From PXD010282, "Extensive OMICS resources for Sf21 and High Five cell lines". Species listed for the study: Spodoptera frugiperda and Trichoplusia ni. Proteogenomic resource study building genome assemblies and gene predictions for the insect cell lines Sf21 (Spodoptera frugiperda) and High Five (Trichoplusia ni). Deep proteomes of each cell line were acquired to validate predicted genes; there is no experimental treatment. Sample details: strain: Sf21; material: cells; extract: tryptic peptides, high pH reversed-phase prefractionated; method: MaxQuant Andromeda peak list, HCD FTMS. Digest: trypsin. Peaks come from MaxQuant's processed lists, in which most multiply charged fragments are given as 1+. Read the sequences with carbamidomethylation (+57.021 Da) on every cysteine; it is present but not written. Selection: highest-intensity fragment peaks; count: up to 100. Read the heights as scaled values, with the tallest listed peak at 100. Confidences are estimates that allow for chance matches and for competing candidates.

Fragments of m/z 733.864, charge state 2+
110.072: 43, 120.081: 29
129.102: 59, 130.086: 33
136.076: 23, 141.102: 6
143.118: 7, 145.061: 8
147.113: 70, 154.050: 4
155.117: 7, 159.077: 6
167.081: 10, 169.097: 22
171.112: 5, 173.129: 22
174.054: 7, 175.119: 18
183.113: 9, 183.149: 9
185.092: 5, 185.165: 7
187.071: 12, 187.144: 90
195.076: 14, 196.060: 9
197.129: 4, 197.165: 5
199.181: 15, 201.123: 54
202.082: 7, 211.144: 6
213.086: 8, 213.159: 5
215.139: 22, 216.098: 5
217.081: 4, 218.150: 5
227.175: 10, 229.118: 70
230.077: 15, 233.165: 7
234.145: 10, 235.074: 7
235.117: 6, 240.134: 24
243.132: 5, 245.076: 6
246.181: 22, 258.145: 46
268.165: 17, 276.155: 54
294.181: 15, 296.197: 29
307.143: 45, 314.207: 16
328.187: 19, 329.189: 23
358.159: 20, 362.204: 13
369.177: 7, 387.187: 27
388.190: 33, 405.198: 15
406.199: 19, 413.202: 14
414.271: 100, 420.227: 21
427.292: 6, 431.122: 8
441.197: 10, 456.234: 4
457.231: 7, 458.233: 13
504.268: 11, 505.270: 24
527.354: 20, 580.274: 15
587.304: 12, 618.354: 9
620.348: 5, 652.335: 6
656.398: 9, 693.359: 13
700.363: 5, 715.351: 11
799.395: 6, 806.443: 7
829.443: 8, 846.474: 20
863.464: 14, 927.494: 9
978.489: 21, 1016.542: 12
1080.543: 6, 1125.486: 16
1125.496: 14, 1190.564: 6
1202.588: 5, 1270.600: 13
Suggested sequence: LSGESM(ox)W(kyn)ELPAVK (confidence 0.90)
Mods: oxidation on M6 and oxidation to kynurenine on W7
Molecular formula: C64H103N15O22S
Explained intensity: 33%
Cleavages seen: 9 of 12
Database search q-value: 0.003
Measured neutral mass: 1465.713 Da
What each peak is: 147.113 -> y1+, 246.181 -> y2+, 414.271 -> y4+, 527.354 -> y5+, 656.398 -> y6+, 846.474 -> y7+, 1080.543 -> y9+, 201.123 -> b2+, 258.145 -> b3+, 387.187 -> b4+, 129.102 -> y1-H2O+, 130.086 -> y1-NH3+, 829.443 -> y7-NH3+, 1016.542 -> y9-CH4SO+, 183.113 -> b2-H2O+, 240.134 -> b3-H2O+, 369.177 -> b4-H2O+, 173.129 -> a2+, 268.165 -> internal PAV